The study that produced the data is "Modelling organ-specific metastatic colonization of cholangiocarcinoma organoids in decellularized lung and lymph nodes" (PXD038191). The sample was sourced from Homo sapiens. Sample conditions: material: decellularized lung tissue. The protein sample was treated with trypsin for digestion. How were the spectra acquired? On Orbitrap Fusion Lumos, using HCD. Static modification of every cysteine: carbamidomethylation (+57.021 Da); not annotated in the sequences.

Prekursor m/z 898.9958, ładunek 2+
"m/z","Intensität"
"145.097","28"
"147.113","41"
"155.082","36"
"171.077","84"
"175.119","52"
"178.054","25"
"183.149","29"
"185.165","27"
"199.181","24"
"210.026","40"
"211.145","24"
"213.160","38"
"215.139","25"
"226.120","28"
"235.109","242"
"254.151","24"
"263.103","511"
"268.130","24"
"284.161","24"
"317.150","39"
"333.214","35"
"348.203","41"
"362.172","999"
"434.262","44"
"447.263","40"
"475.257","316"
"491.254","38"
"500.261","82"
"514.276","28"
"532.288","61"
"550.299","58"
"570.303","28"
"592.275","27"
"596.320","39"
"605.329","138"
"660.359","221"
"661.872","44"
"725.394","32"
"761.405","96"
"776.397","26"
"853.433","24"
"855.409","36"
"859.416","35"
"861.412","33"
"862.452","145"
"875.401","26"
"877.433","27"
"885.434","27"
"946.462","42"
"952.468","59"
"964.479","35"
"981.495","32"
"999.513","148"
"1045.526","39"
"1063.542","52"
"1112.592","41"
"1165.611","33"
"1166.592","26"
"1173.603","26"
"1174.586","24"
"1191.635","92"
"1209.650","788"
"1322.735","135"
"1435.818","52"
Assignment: DFVIIPLHTTPETSVK
Estimated confidence: firm
PTMs: none | Calculated mass: 1795.9720 Da | Matched intensity: 79% | Backbone bonds with an ion: 12 of 15 | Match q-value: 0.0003 | Protein: Deoxyribonuclease gamma (DNASE1L3, Q13609) | Species: Homo sapiens | Neutral mass: 1795.977 Da | Order not shown by the fragments: D1-F2, P11-E12, S14-V15
Assignments: 147.113 y1, 183.149 IP-CO internal, 185.165 VI-CO internal, 211.145 IP internal, 213.160 VI internal, 235.109 a2, 263.103 b2, 333.214 y3, 348.203 PLH internal, 362.172 b3, 434.262 y4, 447.263 a4, 475.257 b4, 491.254 y9-H2O 2+, 500.261 y9 2+, 550.299 PLHTT internal, 596.320 y11-H2O 2+, 605.329 y11 2+, 660.359 y6, 661.872 y12 2+, 761.405 y7, 862.452 y8, 981.495 y9-H2O, 999.513 y9, 1112.592 y10, 1191.635 y11-H2O, 1209.650 y11, 1322.735 y12, 1435.818 y13